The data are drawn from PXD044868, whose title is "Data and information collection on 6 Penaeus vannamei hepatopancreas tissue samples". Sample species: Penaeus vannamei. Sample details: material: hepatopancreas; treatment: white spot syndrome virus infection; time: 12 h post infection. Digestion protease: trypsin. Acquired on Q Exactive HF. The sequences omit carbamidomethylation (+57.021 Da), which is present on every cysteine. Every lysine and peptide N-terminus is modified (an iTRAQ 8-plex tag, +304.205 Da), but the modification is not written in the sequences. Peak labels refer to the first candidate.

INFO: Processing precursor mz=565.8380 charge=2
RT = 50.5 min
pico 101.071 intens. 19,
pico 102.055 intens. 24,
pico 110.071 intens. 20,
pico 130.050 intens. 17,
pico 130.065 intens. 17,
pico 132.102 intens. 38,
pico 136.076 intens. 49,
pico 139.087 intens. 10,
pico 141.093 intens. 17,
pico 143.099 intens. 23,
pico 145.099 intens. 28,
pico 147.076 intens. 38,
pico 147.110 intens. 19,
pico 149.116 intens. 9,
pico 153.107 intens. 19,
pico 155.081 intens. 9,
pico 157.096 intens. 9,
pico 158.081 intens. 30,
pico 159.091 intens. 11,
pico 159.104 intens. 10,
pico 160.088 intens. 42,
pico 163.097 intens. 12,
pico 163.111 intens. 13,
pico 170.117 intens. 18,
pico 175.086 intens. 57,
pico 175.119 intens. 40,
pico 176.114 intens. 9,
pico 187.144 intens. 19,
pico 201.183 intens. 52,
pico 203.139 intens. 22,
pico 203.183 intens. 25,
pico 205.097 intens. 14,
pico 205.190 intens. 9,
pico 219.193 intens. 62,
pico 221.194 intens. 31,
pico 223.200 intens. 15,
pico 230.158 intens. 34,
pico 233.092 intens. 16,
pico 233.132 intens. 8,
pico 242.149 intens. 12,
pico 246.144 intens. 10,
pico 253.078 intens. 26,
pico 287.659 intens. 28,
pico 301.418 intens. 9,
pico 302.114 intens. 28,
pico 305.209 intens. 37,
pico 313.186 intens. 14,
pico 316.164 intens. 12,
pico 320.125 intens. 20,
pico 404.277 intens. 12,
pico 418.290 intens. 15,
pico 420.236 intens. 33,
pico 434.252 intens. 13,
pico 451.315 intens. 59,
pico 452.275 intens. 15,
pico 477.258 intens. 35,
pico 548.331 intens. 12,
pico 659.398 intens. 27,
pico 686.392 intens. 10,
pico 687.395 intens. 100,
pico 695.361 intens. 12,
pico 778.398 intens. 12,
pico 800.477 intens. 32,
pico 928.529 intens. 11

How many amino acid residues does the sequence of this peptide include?
8 residues.

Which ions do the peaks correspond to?
132.102 y(1) +L
203.139 y(2) +A
420.236 b(1) +D
477.258 b(2) +G
687.395 b(4) +PL
800.477 b(5) +L
928.529 b(6) +Q
313.186 y(3)-18
659.398 a(4)
101.071 Q immonium
305.209 intact tag

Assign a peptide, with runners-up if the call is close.
DGPLLQAL
Est. probability: 99%
Alternatives: n/a

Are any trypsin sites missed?
It has none.

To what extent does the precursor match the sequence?
-3.1 ppm, based on a calculated m/z of 565.8398.

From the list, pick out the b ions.
b1, b2, b4, b5 and b6.